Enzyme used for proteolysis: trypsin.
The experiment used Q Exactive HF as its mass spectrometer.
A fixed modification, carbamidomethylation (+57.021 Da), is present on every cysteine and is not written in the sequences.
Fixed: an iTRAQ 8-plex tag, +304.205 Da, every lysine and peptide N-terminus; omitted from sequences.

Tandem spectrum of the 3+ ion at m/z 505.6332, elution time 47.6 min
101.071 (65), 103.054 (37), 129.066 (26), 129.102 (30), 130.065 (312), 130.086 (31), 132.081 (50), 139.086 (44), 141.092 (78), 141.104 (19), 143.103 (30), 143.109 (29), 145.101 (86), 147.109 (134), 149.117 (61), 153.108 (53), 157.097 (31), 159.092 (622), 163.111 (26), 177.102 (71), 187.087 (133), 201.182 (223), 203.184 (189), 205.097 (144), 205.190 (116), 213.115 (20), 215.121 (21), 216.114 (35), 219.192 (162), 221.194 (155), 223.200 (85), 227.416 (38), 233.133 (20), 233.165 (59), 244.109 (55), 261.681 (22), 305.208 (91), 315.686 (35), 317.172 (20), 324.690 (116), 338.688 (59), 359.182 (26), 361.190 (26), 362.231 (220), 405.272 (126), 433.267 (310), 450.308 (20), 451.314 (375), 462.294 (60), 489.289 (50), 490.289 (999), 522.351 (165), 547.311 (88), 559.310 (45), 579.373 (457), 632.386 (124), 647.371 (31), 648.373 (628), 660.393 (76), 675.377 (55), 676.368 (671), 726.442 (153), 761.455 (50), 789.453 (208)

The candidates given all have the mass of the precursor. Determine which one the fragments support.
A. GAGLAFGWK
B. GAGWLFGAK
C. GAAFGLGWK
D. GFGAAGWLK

B
Number of matched b and y ions: 4 for A, 10 for B, 3 for C and 2 for D.

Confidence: almost certain
What each peak is: 101.071 (int AG-28), 129.066 (int AG), 159.092 (W immonium), 177.102 (int FG-28), 205.097 (int FG), 216.114 (int GW-28), 244.109 (int GW), 261.681 (y2^2), 305.208 (tag ion), 362.231 (b1), 405.272 (a2), 433.267 (b2), 451.314 (y1), 462.294 (a3), 490.289 (b3), 522.351 (y2), 579.373 (y3), 648.373 (a4), 676.368 (b4), 726.442 (y4), 761.455 (a5), 789.453 (b5)